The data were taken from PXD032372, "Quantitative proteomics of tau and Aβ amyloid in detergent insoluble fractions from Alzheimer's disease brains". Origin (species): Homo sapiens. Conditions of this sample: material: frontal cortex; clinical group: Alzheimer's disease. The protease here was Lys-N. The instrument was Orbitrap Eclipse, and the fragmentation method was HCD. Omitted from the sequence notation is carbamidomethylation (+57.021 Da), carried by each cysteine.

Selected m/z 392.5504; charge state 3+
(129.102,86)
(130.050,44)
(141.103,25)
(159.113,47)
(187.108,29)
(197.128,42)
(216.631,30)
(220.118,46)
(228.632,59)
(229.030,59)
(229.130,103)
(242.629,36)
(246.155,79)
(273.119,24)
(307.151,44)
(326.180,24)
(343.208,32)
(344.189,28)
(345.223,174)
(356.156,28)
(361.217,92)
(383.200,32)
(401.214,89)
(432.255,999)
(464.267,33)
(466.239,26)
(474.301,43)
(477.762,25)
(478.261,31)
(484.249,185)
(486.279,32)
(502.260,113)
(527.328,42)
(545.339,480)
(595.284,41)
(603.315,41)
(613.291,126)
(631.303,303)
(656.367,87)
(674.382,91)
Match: KSGAGTELSVRA
Estimated probability: 0.99
Mods: none
Calculated monoisotopic mass: 1174.6306 Da
Mass error: -1.0 ppm
Matched intensity: 81%
Observed mass: 1174.629 Da
Fragment assignments: y2 246.155 | y3 345.223 | y4 432.255 | y4^2+ 216.631 | y5 545.339 | y6 674.382 | b4 344.189 | b5 401.214 | b6 502.260 | b7 631.303 | y2-NH3 229.130 | y5-H2O 527.328 | y6-H2O 656.367 | b4-H2O 326.180 | b5-H2O 383.200 | b6-H2O 484.249 | b6-H2O^2+ 242.629 | b7-H2O 613.291 | b7-H2O^2+ 307.151 | internal SV-CO 159.113 | internal SV 187.108 | internal SGAG 273.119 | internal SVR 343.208